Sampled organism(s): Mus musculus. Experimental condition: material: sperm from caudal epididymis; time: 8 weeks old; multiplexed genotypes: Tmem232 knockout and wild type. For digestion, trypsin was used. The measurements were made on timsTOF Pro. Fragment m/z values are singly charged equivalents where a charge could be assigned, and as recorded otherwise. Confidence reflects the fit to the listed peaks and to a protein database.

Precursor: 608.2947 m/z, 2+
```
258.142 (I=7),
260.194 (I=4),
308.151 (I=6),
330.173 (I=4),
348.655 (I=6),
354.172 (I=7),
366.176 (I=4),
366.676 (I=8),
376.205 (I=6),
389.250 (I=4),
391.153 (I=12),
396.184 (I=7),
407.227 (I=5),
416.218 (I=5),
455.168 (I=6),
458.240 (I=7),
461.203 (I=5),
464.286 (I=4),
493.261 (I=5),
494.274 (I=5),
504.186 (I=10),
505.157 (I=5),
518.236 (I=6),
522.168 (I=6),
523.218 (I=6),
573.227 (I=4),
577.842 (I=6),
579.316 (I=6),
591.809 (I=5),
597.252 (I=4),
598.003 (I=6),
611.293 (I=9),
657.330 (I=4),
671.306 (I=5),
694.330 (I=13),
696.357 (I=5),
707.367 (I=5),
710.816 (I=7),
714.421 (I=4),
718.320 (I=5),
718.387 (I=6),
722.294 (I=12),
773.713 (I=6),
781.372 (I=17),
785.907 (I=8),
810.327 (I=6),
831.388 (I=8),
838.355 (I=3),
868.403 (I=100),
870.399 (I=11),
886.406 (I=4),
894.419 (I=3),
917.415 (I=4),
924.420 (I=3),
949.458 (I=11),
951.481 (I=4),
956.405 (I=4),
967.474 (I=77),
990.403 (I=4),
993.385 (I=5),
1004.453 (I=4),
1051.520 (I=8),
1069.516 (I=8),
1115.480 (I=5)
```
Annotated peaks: 260.19 (y2), 464.29 (y4), 579.32 (y5), 694.33 (y6), 781.37 (y7), 868.40 (y8), 949.46 (y9-H2O), 956.41 (b9), 967.47 (y9)
Suggested sequence: FTVSSDDFGLK
Confidence: confident
Precursor error: -5.8 ppm
Matched intensity: 42%
Bond coverage: 7 of 10
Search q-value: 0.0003
Protein: WD repeat-containing protein 64 (Wdr64, Q9D565)
Protein positions: 240-250